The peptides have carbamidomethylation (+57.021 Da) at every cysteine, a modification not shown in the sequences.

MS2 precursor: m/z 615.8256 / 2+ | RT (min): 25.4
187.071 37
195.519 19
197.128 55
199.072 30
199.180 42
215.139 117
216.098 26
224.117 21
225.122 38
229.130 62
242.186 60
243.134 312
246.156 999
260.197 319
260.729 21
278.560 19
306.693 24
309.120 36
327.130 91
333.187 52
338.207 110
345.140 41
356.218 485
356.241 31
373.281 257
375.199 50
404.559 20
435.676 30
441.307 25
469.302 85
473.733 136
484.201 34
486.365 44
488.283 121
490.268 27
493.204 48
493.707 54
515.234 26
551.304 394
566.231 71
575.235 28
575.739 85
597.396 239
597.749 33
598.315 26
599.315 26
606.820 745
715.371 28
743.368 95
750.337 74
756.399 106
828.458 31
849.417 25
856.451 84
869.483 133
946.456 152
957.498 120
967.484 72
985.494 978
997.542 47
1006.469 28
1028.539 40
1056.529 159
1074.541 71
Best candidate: ESQLREIEAR, probability 0.99
PTMs: none | Theoretical neutral mass: 1229.6364 Da | Precursor mass error: +0.2 ppm | Bond coverage: 6 of 9 | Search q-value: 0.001 | Protein: Septin-type G domain-containing protein (CTHT_0011000, G0S0R8) | Position in protein: 351-360 | Taxon: Chaetomium thermophilum
Matched peaks: b2-H2O (199.072), int. EI-CO (215.139), int. SQ (216.098), int. EI-H2O (225.122), y2-NH3 (229.130), int. EI (243.134), y2 (246.156), b3-H2O (327.130), b3 (345.140), y3 (375.199), y4 (488.283), y9 2+ (551.304), y5-H2O (599.315), precursor-H2O 2+ (606.820), a6 (715.371), b6 (743.368), y6-NH3 (756.399), a7 (828.458), b7 (856.451), y7-NH3 (869.483), a8 (957.498), b8-H2O (967.484), b8 (985.494), y8-NH3 (997.542), a9 (1028.539), b9 (1056.529)

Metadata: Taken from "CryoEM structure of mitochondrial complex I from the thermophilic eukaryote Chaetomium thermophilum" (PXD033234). The specimen is from Thermochaetoides thermophila. Sample conditions: material: purified mitochondrial complex I. Protein digestion was performed with trypsin. MS2 spectra: HCD, acquired on Orbitrap Fusion Lumos.